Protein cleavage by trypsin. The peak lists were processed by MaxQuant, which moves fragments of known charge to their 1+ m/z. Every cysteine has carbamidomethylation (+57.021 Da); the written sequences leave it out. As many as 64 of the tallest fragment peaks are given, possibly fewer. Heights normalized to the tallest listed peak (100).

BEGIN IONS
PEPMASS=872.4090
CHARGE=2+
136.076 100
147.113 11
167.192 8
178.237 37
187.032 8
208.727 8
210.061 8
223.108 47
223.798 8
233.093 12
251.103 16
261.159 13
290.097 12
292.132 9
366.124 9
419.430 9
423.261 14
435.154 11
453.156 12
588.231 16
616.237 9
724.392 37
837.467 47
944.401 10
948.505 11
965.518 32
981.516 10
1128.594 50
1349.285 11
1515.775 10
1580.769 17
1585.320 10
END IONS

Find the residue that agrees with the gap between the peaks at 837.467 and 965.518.
Measured gap 128.051 versus residue mass 128.059: a match to glutamine (Q).

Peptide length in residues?
Length: 14 residues.

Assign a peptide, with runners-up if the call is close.
YSSDYYQLTAEYLK
Confidence: secure
Could also be: nothing close

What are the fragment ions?
imm. Y = 136.076, y1 = 147.113, a2 = 223.108, b2-H2O = 233.093, b2 = 251.103, int. SSD = 290.097, int. YQ = 292.132, y3 = 423.261, b4-H2O = 435.154, b4 = 453.156, a5 = 588.231, b5 = 616.237, y6 = 724.392, y7 = 837.467, y8-NH3 = 948.505, y8 = 965.518, y9 = 1128.594, y13 = 1580.769

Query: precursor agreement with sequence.
The error is -0.3 ppm, given a calculated m/z of 872.4092.